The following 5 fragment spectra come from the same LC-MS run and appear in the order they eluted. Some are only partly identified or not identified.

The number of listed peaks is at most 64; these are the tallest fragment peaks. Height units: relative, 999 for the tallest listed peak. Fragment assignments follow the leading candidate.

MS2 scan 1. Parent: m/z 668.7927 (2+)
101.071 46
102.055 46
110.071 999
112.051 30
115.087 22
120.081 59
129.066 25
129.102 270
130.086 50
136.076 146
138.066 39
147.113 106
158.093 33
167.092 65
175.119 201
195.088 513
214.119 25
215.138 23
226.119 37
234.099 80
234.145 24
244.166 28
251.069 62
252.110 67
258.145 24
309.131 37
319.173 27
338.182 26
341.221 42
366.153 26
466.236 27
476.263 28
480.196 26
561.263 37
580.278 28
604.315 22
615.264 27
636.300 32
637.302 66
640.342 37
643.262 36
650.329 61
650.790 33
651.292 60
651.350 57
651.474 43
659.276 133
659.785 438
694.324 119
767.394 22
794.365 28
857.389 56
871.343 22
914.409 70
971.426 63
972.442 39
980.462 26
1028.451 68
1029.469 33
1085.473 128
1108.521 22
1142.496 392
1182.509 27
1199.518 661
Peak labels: no ion series assigned
Proposed sequence: unknown

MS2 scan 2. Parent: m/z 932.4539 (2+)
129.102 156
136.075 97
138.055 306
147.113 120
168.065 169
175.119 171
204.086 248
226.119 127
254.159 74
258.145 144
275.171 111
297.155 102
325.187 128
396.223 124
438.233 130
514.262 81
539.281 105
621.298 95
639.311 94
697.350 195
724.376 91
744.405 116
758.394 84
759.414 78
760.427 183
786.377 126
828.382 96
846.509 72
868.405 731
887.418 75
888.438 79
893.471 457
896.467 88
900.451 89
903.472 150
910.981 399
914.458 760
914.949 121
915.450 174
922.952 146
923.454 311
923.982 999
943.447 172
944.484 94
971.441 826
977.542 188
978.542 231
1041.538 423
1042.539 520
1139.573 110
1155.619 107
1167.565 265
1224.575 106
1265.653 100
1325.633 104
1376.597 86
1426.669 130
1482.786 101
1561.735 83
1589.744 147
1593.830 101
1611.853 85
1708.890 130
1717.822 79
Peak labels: y1 +K (147.113), y2 +Q (275.171), y3 +Y (438.233), y4 +T (539.281), y6 +GT (697.350), y8 +PV (893.471), b4 (514.262), b7 +ENA (828.382), b8 +E[Methyl] (971.441), b10 +PV (1167.565), b11 +G (1224.575), b12 +T (1325.633), b13 +T (1426.669), b14 +Y (1589.744), y1-H2O (129.102), y2-NH3 (258.145), b14-H2O(2+) (786.377), a8 (943.447), a10 (1139.573), parent-H2O(2+) (923.454), Y immonium (136.075)
Proposed sequence: LREDENAE[Methyl]PVGTTYQK
Match probability: 0.85
Taxon: Homo sapiens
Stretches of unproven order: L1-D4, E5-A7, P9-V10

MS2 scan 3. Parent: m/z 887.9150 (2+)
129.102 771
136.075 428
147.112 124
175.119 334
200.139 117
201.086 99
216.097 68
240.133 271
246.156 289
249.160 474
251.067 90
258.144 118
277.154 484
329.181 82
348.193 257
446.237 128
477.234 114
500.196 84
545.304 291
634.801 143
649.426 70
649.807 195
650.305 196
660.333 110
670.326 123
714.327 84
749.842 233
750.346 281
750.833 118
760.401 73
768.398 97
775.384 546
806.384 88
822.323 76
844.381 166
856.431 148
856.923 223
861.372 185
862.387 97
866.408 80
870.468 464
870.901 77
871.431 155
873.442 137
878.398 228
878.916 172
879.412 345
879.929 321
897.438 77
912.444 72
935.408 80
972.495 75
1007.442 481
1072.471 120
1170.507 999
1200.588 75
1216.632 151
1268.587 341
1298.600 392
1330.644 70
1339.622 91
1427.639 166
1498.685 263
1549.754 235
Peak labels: y1 +R (175.119), y2 +A (246.156), y4 +AE (446.237), y5 +V (545.304), y6 +D (660.333), y7 +W[Dioxidation] (878.398), y8 +E (1007.442), y9 +Y (1170.507), y10 +K (1298.600), y10(2+) (649.807), y11 +E (1427.639), y11(2+) (714.327), y12 +A (1498.685), y12(2+) (749.842), y13(2+) +L (806.384), b2 +YL (277.154), b3 +A (348.193), b4 +E (477.234), b6 +KY (768.398), b7 +E (897.438), y7-NH3 (861.372), a2 (249.160), parent-H2O(2+) (878.916), parent-NH3(2+) (879.412), internal AE (201.086), internal EK-H2O (240.133), internal EK (258.144), internal AEK (329.181), Y immonium (136.075), y10(2+) M+1 (650.305), y12(2+) M+1 (750.346)
Proposed sequence: YLAEKYEW[Dioxidation]DVAEAR
Match probability: 0.90
Taxon: Homo sapiens
Stretches of unproven order: A11-E12

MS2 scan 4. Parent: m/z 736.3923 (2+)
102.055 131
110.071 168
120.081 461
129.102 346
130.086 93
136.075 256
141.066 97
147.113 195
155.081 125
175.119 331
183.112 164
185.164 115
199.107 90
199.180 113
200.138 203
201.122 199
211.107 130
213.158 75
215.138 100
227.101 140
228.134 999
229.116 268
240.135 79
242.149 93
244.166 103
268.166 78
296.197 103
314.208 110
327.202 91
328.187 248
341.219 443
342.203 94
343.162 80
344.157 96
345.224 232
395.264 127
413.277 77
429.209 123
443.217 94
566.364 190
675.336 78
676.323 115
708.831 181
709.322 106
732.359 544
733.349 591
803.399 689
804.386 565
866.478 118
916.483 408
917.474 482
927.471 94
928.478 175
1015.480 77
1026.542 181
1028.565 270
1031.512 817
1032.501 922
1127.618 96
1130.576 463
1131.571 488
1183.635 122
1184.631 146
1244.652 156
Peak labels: y1 +R (175.119), y3 +IG (345.224), y6 +SEN[Deamidated] (676.323), y7 +G (733.349), y8 +A (804.386), y9 +L (917.474), y10 +D (1032.501), y11 +V (1131.571), y12 +L (1244.652), b2 +LN (228.134), b3 +L (341.219), y10-NH3 (1015.480), b2-NH3 (211.107), b9-NH3 (866.478), a2 (200.138), internal LAG (242.149), internal NLV (327.202), internal LVD (328.187), E immonium (102.055)
Proposed sequence: LNLVDLAGSEN[Deamidated]IGR
Match probability: 0.95
Taxon: Homo sapiens
Stretches of unproven order: L1-N2, S9-N11, I12-G13

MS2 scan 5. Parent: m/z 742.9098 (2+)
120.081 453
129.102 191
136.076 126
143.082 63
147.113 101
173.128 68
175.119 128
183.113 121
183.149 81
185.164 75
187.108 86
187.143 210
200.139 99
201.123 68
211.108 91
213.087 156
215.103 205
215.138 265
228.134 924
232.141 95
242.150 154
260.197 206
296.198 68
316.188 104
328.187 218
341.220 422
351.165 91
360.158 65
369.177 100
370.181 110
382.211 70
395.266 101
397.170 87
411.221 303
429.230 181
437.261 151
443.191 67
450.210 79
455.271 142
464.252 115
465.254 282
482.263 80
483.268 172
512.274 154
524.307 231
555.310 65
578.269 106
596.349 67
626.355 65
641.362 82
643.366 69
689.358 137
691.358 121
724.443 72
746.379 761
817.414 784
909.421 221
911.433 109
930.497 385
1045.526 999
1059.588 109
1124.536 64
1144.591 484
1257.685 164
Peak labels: y1 +R (175.119), y2 +G (232.141), y6 (689.358), y7 +G (746.379), y8 +A (817.414), y9 +L (930.497), y10 +D (1045.526), y11 +V (1144.591), y12 +L (1257.685), b2 +LN (228.134), b3 +L (341.220), b5 +VD (555.310), b2-NH3 (211.108), a2 (200.139), internal VD-CO (187.108), internal VD (215.103), internal LAG (242.150), internal LVD (328.187)
Proposed sequence: LNLVDLAGSE[Methyl]NIGR
Match probability: 0.85
Taxon: Homo sapiens
Stretches of unproven order: L1-N2, S9-I12

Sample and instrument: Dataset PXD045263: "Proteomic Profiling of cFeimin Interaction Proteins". Organism(s): Homo sapiens. The sample: strain: HSkMC; material: skeletal muscle cells; genotype: overexpression of Flag-tagged cFeimin; treatment: adenoviral infection; bait Flag-cFeimin; time: 48 h differentiation; extract: anti-Flag (DYKDDDK) agarose pull-down; fraction: gel region 75-150 kDa. The digestion used trypsin. Instrument and fragmentation method: Orbitrap Fusion, HCD.